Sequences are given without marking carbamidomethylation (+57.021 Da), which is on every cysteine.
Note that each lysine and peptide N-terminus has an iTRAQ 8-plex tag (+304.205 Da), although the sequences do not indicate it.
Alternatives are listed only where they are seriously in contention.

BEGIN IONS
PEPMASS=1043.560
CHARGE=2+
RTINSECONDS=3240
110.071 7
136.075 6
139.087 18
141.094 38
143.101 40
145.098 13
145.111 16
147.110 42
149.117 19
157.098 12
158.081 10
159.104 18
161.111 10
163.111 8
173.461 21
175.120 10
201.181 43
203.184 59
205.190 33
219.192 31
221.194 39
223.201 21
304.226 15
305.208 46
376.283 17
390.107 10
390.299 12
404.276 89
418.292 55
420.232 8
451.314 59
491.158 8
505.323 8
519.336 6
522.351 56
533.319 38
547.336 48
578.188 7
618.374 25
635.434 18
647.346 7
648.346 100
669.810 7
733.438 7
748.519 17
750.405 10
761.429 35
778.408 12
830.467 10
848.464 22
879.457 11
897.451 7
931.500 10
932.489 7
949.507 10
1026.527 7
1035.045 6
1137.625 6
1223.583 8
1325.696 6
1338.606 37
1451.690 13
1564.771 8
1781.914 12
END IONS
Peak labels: y1 +K = 451.314, y2 +A = 522.351, y3 +I = 635.434, y4 +L = 748.519, y7 +CND = 1137.625, y9 +ST = 1325.696, b1 +V = 404.276, b2 +E = 533.319, b3 +D = 648.346, b4 +L = 761.429, b5 +S = 848.464, b6 +T = 949.507, b8 +CN = 1223.583, b9 +D = 1338.606, b10 +L = 1451.690, b11 +I = 1564.771, b6-H2O = 931.500, a1 = 376.283, a2 = 505.323, a4 = 733.438, prec-NH3^2+ = 1035.045, internal-CND = 390.107, tag ion = 305.208
Candidate sequences:
* VEDLSTCNDLIAK [0.99]
PTMs: only the fixed ones
Theoretical neutral mass: 2085.1237 Da
Bond coverage: 11 of 12
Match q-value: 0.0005
Observed mass: 2085.105 Da
Residues the ladder does not order: C7-N8

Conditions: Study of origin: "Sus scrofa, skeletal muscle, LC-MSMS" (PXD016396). Taxonomy: Sus scrofa domesticus. Sample details: run type: fraction series; strain: Duroc x Landrace x Large White crossbred; material: longissimus dorsi skeletal muscle; multiplexed diets: control (1.31% lysine), lysine deficiency (0.83% lysine), lysine rescue, pooled reference; fraction: 10. Enzyme used for proteolysis: trypsin. The fragmentation method was HCD, and the measurements were made on Orbitrap Fusion.